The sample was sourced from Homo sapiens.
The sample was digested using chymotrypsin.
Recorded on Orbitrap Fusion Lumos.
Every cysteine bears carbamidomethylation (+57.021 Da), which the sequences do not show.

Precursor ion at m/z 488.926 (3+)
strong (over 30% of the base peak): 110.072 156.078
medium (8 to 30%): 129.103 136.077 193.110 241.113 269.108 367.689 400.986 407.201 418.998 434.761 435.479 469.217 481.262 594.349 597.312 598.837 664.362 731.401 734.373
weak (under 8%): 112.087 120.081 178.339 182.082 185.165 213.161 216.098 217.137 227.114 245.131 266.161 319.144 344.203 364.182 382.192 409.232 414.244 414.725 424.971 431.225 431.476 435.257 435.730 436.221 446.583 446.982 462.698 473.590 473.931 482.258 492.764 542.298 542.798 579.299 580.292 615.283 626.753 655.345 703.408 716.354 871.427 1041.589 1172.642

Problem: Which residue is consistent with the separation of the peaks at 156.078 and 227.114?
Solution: With a residue mass of 71.037, alanine (A) matches the gap of 71.036.

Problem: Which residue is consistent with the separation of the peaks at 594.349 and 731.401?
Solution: Subtraction gives 137.052, which matches the residue mass of histidine (H) (137.059).

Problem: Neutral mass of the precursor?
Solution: M = (m/z − 1.00728) × 3 = 1463.756 Da.

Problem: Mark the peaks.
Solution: 156.078 = y1; 227.114 = y2; 469.217 = y5; 597.312 = y6; 734.373 = y7; 367.689 = y7²⁺; 871.427 = y8; 436.221 = y8²⁺; 492.764 = y9²⁺; 542.298 = y10²⁺; 598.837 = y11²⁺; 664.362 = y12²⁺; 269.108 = b2; 382.192 = b3; 481.262 = b4; 594.349 = b5; 731.401 = b6; 655.345 = b12²⁺; 580.292 = y6-NH3; 364.182 = b3-H2O; 241.113 = a2; 703.408 = a6; 185.165 = internal-IV-CO; 213.161 = internal-IV; 217.137 = internal-MI-CO; 245.131 = internal-MI; 266.161 = internal-HK; 344.203 = internal-MIV; 110.072 = imm(H)

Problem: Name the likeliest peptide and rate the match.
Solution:
1. HMIVIHHKGGQAH (high, 99%)

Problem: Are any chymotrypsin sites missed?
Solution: No missed cleavages.

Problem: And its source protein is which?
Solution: Semenogelin-2 (SEMG2, Q02383), residues 124 to 136.